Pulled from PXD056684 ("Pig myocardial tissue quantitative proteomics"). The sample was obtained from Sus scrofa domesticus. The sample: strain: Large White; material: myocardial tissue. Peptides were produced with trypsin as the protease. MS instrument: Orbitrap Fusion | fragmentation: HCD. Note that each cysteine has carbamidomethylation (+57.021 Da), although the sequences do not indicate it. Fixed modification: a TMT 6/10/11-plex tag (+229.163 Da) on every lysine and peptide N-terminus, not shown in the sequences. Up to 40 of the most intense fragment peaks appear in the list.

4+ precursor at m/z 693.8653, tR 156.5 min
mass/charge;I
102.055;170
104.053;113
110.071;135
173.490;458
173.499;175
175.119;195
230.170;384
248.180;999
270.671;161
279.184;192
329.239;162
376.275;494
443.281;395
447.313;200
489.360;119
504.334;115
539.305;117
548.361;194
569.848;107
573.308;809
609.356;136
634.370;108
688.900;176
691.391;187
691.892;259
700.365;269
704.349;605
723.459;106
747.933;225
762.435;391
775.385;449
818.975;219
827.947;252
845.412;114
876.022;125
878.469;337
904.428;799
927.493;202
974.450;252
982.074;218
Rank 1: VEDMAELTCLNEAS(+27.99)VLHNLK (fair)
Precursor neutral mass: 2771.432 Da
Peak labels: 102.055 (immonium E); 104.053 (immonium M); 110.071 (immonium H); 230.170 (cleaved tag); 329.239 (b1+); 376.275 (y1+); 489.360 (y2+); 569.848 (y8++); 573.308 (b3+); 634.370 (y9++); 691.391 (y10++); 691.892 (y10++ isotope); 704.349 (b4+); 747.933 (y11++); 775.385 (b5+); 827.947 (y12++); 878.469 (y13++); 904.428 (b6+)